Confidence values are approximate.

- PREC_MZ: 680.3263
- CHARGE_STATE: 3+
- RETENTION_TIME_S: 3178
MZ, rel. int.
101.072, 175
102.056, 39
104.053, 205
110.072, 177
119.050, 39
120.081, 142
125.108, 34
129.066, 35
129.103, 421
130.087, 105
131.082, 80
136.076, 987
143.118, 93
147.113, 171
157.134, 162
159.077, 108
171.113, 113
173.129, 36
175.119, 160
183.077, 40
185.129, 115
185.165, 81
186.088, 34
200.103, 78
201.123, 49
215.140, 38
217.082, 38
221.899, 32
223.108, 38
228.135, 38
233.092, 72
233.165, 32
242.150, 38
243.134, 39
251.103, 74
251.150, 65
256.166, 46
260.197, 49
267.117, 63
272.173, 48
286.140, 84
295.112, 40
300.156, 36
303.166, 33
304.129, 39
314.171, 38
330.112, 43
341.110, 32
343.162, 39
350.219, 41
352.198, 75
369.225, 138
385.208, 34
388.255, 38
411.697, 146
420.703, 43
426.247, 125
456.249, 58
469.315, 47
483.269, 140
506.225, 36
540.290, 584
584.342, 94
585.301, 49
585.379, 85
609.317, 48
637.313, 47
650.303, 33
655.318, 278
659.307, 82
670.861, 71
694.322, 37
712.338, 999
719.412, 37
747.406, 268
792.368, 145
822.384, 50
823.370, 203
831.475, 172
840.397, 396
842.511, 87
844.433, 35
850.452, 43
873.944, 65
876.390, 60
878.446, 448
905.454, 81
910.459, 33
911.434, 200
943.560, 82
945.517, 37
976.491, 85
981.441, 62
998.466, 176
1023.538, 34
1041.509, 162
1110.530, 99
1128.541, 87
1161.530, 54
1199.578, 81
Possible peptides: {"KLGGLDYMYSAQGN(+0.98)GGGPPR": "99%"}
Mods: deamidation on N14
Elemental formula: C88H135N25O29S
Calculated mass: 2037.9578 Da
Precursor mass error: -0.4 ppm
Bond coverage: 15 of 19
Protein match: N-terminal kinase-like protein (SCYL1, Q96KG9)
Taxon: Homo sapiens
Measured neutral mass: 2037.957 Da
Order taken from the database: K1-L5
Fragment ions: immonium Q at 101.072, immonium M at 104.053, SA-CO internal at 131.082, immonium Y at 136.076, LG-CO internal at 143.118, SA internal at 159.077, LG internal at 171.113, y1 at 175.119, QG internal at 186.088, AQ internal at 200.103, YS-CO internal at 223.108, LGG internal at 228.135, YS-H2O internal at 233.092, YS internal at 251.103, YM-CO internal at 267.117, y2 at 272.173, GLD internal at 286.140, YM internal at 295.112, GGLD internal at 343.162, y3-NH3 at 352.198, y3 at 369.225, y9^2 at 420.703, y4 at 426.247, b5 at 469.315, y5 at 483.269, y6 at 540.290, b6 at 584.342, y7 at 655.318, y8 at 712.338, a7 at 719.412, b7 at 747.406, y9-NH3 at 823.370, y9 at 840.397, a8 at 850.452, b8 at 878.446, y10 at 911.434, y11-NH3 at 981.441, y11 at 998.466, b9 at 1041.509, b10-H2O at 1110.530, b10 at 1128.541, y12 at 1161.530, b11 at 1199.578

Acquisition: Sample source (organism): Homo sapiens. Conditions of this sample: material: bladder tissue; method: LC-MS/MS, Q Exactive HF. Precursors were fragmented using HCD.